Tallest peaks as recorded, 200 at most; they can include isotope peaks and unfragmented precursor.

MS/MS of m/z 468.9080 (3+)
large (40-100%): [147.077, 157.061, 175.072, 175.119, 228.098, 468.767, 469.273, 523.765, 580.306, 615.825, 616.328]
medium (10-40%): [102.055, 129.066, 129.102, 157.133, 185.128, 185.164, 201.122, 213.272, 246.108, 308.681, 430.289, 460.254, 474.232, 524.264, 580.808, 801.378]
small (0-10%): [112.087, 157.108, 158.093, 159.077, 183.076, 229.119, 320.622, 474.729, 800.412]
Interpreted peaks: 175.12 = y1 +R, 430.29 = y3 +RV, 308.68 = y5^2 +AD, 474.23 = y8^2 +ESD, 523.77 = y9^2 +V, 580.31 = y10^2 +L, 615.83 = y11^2 +A, 175.07 = b2 +SS, 246.11 = b3 +A, 157.11 = y1-H2O, 158.09 = y1-NH3, 801.38 = y7-NH3, 157.06 = b2-H2O, 228.10 = b3-H2O, 147.08 = a2, 157.13 = AL-CO internal, 159.08 = SA internal, 185.13 = AL internal, 201.12 = VE-CO internal, 229.12 = VE internal, 102.06 = immonium E, 112.09 = immonium R-NH3, 524.26 = y9^2 M+1, 580.81 = y10^2 M+1, 616.33 = y11^2 M+1
ID: SSALVESDADRVR
Certainty: almost certain
Modified residues: none
Elemental formula: C56H97N19O23
Theoretical neutral mass: 1403.7005 Da
Precursor mass error: +1.2 ppm
Bonds covered: 7 of 12
Observed mass: 1403.702 Da
Order not fixed by the main ion series: E6-D8, A9-D10, R11-V12

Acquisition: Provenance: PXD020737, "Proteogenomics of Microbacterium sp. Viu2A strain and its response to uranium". In terms of species, the sample is from Microbacterium sp. The sample: strain: Viu2A. The proteins had been digested by trypsin. Instrument | Q Exactive HF.